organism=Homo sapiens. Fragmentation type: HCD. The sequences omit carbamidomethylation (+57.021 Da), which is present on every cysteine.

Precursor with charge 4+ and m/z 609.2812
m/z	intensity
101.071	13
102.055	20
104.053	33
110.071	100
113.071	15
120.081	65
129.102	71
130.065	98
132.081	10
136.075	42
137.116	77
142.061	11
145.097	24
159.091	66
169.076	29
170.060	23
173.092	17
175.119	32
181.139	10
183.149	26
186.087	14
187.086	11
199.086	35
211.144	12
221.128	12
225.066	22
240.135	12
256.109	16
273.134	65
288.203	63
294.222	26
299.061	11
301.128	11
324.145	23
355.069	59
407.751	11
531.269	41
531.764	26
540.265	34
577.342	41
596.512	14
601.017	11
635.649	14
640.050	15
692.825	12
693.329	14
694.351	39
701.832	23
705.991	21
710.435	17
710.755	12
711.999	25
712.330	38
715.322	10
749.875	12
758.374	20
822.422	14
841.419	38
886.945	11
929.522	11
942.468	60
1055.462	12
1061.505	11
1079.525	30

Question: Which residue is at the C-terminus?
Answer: Arginine, R.

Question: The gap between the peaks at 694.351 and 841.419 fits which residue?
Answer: The interval measures 147.068 and matches phenylalanine (F), residue mass 147.068.

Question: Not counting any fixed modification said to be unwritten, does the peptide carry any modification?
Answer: No reportable modification.

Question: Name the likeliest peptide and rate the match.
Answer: NWDDMEKIWHHTFYNELR
Assignment confidence: 99%
Not ruled out: none found

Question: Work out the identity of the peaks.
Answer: 102.055 imm(E), 104.053 imm(M), 110.071 imm(H), 120.081 imm(F), 136.075 imm(Y), 159.091 imm(W), 175.119 y1, 273.134 a2, 288.203 y2, 301.128 b2, 324.145 internal-WH, 540.265 y8++, 692.825 y10-H2O++, 693.329 y10-H2O++ 13C, 694.351 y5, 701.832 y10++, 711.999 y16+++, 712.330 y16+++ 13C, 758.374 y11++, 822.422 y12++, 841.419 y6, 886.945 y13++, 942.468 y7, 1061.505 y8-H2O, 1079.525 y8

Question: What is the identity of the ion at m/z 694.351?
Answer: That peak, m/z 694.351, is y5: the last 5 residues (YNELR), charge 1+.